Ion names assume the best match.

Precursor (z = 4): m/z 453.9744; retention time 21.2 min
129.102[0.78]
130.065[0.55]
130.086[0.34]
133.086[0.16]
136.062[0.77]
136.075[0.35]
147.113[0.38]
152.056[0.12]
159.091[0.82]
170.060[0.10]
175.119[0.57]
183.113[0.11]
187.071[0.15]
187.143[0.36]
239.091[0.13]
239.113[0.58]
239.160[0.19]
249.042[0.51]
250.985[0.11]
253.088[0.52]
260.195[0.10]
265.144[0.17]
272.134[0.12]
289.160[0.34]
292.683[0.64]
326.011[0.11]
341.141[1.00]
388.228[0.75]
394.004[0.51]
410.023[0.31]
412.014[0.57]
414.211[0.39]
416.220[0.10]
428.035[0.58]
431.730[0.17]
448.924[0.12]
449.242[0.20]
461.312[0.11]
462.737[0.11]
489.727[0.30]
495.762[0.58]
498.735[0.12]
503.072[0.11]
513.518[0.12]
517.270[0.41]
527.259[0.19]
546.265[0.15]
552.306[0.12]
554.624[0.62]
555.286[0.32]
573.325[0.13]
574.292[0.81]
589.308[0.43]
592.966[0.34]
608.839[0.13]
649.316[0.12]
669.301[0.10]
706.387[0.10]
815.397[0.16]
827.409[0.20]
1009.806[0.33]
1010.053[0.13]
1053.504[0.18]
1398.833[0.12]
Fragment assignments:
175.119,y(1) +R
289.160,y(2) +N
388.228,y(3) +V
517.270,y(4) +E
574.292,y(5) +G
239.113,b(2) +TH
827.409,b(7)
414.211,b(7)(2+)
462.737,b(8)(2+) +P
1053.504,b(9) +E
527.259,b(9)(2+)
272.134,y(2)-NH3
159.091,W immonium
Suggested sequence: THFGRLDPEWGEVNR
ID confidence: confident
Other possibilities: none
Theoretical neutral mass: 1811.8703 Da
Mass error: -1.0 ppm
Matched intensity: 27%
Bond coverage: 9 of 14
Organism: Caulobacter vibrioides
Neutral mass: 1811.868 Da

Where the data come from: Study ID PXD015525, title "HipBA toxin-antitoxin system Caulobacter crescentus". This one is from Caulobacter vibrioides NA1000. Digestion of the proteins employed trypsin. MS instrument: Q Exactive | fragmentation: HCD.